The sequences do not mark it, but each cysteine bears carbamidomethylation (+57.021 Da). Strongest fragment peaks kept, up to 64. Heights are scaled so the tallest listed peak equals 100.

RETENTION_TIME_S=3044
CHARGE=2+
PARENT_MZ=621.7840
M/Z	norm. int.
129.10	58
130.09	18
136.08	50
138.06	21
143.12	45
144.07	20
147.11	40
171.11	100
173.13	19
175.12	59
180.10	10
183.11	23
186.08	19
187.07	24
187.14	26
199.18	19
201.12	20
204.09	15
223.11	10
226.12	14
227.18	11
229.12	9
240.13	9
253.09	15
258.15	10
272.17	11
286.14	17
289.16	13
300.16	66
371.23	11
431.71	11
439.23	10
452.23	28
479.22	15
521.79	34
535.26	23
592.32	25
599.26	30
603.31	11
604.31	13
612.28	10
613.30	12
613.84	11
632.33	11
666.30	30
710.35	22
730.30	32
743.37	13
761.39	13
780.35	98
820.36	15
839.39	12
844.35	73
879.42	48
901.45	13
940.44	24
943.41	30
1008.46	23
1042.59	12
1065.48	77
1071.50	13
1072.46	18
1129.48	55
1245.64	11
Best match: IGEVNMM[+15.9949]YNR
Probability: 0.95
Other possibilities: none close
Modifications: oxidation on M7
Mass error: +0.1 ppm
Bond coverage: 9 of 9
Neutral mass: 1241.553 Da
Fragment matches: 136.08 imm Y, 143.12 a2, 171.11 b2, 175.12 y1, 286.14 int(GEV), 289.16 y2, 300.16 b3, 452.23 y3, 535.26 y4-CH4SO, 599.26 y4, 666.30 y5-CH4SO, 730.30 y5, 780.35 y6-CH4SO, 844.35 y6, 879.42 y7-CH4SO, 943.41 y7, 1008.46 y8-CH4SO, 1065.48 y9-CH4SO, 1072.46 y8, 1129.48 y9

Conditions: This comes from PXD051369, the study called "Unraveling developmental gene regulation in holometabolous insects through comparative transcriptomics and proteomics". The sample was prepared from Bombyx mori. Conditions of this sample: material: whole animal; time: pupa, day 3 post-pupation; stage: pupa. Proteolytic enzyme: trypsin. Instrument: Orbitrap Exploris 480, HCD.